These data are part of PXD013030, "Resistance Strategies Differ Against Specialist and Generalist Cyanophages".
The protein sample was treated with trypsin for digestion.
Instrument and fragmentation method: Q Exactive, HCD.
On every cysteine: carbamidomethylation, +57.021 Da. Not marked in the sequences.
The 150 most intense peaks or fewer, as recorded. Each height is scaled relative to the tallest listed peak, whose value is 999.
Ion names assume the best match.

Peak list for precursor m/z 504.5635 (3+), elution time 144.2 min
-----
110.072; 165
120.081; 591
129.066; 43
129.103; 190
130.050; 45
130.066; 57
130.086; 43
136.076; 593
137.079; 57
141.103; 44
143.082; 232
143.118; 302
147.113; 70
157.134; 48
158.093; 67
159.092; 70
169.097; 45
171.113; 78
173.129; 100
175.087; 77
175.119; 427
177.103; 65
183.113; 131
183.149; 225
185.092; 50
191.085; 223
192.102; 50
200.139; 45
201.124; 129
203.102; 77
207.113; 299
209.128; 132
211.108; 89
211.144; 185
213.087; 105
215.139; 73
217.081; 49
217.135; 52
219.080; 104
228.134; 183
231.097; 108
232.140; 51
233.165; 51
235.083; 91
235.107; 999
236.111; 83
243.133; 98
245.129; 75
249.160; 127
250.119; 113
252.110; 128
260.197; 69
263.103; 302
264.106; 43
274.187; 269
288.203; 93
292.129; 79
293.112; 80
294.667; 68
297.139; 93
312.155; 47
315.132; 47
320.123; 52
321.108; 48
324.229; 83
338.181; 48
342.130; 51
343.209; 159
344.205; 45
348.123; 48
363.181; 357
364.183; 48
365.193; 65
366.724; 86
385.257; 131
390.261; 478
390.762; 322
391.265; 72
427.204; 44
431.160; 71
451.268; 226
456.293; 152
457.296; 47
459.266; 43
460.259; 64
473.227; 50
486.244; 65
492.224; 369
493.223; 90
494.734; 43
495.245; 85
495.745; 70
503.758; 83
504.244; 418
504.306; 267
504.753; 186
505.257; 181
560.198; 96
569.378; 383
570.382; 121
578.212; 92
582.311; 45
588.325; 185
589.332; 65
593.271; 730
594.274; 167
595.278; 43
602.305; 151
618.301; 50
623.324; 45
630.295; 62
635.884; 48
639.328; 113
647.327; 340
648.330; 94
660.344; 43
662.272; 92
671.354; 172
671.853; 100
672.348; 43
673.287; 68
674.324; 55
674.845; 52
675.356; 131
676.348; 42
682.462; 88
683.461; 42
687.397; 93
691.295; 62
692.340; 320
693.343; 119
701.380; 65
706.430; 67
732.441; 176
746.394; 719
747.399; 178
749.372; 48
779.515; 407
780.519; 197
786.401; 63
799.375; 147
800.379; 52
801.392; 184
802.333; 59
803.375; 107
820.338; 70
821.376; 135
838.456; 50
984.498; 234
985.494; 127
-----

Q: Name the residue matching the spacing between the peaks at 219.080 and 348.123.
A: Gap: 129.043 | Match: glutamate (E) | Residue mass: 129.043

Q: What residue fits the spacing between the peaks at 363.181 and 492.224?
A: The difference is 129.043, which corresponds to glutamate (E), residue mass 129.043.

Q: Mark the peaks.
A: 175.119 = y(1) | 363.181 = y(3) | 492.224 = y(4) | 593.271 = y(5) | 297.139 = y(5)++ | 692.340 = y(6) | 821.376 = y(7) | 219.080 = b(2) | 348.123 = b(3) | 578.212 = b(5) | 691.295 = b(6) | 820.338 = b(7) | 158.093 = y(1)-NH3 | 674.324 = y(6)-H2O | 803.375 = y(7)-H2O | 431.160 = b(4)-H2O | 560.198 = b(5)-H2O | 673.287 = b(6)-H2O | 802.333 = b(7)-H2O | 191.085 = a(2) | 473.227 = internal ETEL | 364.183 = y(3) isotope | 493.223 = y(4) isotope | 594.274 = y(5) isotope | 595.278 = y(5) 2nd isotope | 693.343 = y(6) isotope

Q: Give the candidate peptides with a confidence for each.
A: SMETELEVTEGMR, probability 99%
Probably mixed in: LNPLLLPAR (2+, m/z 503.83): 228.134 = b(2) | 343.209 = y(3) | 456.293 = y(4) | 569.378 = y(5) | 682.462 = y(6) | 779.515 = y(7)